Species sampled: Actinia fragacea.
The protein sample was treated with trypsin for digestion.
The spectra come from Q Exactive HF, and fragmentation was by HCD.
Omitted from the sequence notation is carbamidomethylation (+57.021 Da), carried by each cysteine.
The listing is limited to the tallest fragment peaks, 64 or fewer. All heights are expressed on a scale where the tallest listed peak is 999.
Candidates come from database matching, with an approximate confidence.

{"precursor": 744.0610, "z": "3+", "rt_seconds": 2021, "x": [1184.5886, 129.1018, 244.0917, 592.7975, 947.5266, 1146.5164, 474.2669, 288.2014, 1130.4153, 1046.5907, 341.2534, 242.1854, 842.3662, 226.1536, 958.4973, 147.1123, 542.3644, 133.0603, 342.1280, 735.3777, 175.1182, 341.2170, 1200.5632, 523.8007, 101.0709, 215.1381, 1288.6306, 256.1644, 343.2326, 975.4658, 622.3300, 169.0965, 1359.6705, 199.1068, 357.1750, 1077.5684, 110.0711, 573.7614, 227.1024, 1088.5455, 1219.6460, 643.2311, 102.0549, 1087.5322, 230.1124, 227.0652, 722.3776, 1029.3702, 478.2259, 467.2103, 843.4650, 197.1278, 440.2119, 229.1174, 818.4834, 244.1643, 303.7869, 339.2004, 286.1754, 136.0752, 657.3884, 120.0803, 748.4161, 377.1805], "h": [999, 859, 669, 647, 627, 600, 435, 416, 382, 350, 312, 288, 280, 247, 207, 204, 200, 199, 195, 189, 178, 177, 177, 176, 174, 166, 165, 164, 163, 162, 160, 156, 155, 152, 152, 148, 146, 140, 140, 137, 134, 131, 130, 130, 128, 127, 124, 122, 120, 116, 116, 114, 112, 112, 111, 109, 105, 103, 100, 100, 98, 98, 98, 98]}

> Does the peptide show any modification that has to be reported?
No, nothing to report.

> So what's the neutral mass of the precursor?
2229.161 Da [(m/z − 1.00728) × 3].

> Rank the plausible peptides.
KPHLLTQEVPEDWDAKPVK
How sure: firm

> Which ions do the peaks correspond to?
y1 +K 147.11
y3 +PV 343.23
y5 +AK 542.36
y6 +D 657.39
y7 +W 843.47
y8 +D 958.50
y9 +E 1087.53
y10 +P 1184.59
y10++ 592.80
b2 +KP 226.15
b7 818.48
b8 +E 947.53
b8++ 474.27
b9 +V 1046.59
b9++ 523.80
y1-H2O 129.10
int(PED) 342.13
int(QEV) 357.18
int(PEDWD) 643.23
imm Q 101.07
imm E 102.05
imm H 110.07

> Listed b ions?
b2, b7, b8 and b9.

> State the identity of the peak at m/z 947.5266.
The ion b8 accounts for m/z 947.5266: the first 8 residues (KPHLLTQE), charge 1+.